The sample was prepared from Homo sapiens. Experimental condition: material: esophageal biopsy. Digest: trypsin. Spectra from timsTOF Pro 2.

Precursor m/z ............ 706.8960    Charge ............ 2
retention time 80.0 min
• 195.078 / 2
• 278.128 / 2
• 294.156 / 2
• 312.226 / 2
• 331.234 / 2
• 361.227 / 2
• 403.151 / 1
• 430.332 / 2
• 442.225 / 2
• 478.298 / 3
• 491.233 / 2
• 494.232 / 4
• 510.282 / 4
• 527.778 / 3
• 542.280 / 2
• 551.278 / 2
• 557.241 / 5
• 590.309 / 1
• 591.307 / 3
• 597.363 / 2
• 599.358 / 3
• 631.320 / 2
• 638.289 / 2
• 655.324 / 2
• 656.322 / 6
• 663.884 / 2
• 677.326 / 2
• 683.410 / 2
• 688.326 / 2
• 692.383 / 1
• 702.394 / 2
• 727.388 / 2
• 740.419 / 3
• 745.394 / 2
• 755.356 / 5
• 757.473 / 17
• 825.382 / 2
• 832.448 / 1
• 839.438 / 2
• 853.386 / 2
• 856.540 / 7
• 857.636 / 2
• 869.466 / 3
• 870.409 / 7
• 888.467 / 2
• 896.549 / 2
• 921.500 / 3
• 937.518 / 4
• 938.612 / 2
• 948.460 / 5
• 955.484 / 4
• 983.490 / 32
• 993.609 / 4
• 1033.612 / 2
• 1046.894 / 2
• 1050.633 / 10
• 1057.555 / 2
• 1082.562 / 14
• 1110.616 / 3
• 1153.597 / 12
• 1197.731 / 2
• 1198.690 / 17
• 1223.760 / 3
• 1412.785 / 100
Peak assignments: y(3) at 331.234, y(7) at 757.473, y(8) at 856.540, y(9) at 993.609, y(10) at 1050.633, y(11)²⁺ at 599.358, b(5) at 557.241, b(6) at 656.322, b(8) at 870.409, b(9) at 983.490, b(10) at 1082.562, b(11) at 1153.597, y(10)-NH3 at 1033.612, b(8)-NH3 at 853.386, precursor at 1412.785, internal GHV at 294.156
Sequence: SQFGHVVDIVALK - almost certain
Formula: C65H105N17O18 | Error: -3.5 ppm | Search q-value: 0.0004 | Protein: U2 small nuclear ribonucleoprotein B'' (SNRPB2, P08579) | Protein's organism: Homo sapiens | Observed mass: 1411.777 Da | Cleavage: one end was not made by the enzyme | Order not shown by the fragments: S1-Q2, V7-D8, L12-K13